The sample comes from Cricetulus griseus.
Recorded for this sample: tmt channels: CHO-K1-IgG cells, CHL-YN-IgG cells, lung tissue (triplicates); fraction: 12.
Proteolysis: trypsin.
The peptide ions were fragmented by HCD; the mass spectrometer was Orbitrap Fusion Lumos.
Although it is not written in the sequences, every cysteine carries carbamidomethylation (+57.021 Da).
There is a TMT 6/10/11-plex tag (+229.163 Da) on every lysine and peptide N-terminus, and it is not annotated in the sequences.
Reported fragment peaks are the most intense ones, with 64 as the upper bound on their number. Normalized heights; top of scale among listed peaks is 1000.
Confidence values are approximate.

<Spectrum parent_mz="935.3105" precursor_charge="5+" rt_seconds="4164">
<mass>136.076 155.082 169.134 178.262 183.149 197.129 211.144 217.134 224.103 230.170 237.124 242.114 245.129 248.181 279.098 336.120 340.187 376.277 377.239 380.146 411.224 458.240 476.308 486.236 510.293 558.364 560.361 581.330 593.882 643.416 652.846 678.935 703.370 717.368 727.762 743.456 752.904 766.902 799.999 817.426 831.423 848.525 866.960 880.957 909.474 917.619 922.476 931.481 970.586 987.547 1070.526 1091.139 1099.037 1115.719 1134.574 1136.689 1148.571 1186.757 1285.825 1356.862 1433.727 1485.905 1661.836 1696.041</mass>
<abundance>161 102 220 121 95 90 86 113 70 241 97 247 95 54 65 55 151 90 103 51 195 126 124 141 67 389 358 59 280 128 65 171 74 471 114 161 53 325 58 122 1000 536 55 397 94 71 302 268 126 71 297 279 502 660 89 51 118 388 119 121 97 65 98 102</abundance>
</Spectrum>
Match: FVPREEGPYEVEVTYDGVPVPGSPFPLEAVAPTKPSK - confident
Modifications: only the fixed ones; Calculated mass: 4671.5085 Da; Precursor error: +1.6 ppm; Bonds covered: 24 of 36; Neutral mass: 4671.516 Da
Assigned peaks:
ion	m/z
Y immonium	136.076
int(GP)	155.082
int(VP-CO)	169.134
int(PL-CO)	183.149
int(VP)	197.129
int(PL)	211.144
int(PF-CO)	217.134
int(PGS-H2O)	224.103
intact tag	230.170
int(PGS)	242.114
int(PF)	245.129
int(YD)	279.098
int(YDG)	336.120
int(PLE)	340.187
y1	376.277
b1	377.239
int(TYD)	380.146
int(PLEA)	411.224
b2	476.308
int(PGSPF)	486.236
int(PLEAV)	510.293
y6 2+	558.364
y3	560.361
int(PLEAVA)	581.330
y7 2+	593.882
y8 2+	643.416
b9 2+	652.846
y9 2+	678.935
b10 2+	717.368
y17 3+	727.762
y10 2+	743.456
b11 2+	766.902
y11 2+	799.999
b12 2+	831.423
y12 2+	848.525
b13 2+	880.957
y4	917.619
b14-H2O 2+	922.476
b14 2+	931.481
y14 2+	970.586
b6	987.547
b16 2+	1070.526
y17 2+	1091.139
b17 2+	1099.037
y6	1115.719
b18 2+	1148.571
y7	1186.757
y8	1285.825
y9	1356.862
b10	1433.727
y10	1485.905
b12	1661.836
y12	1696.041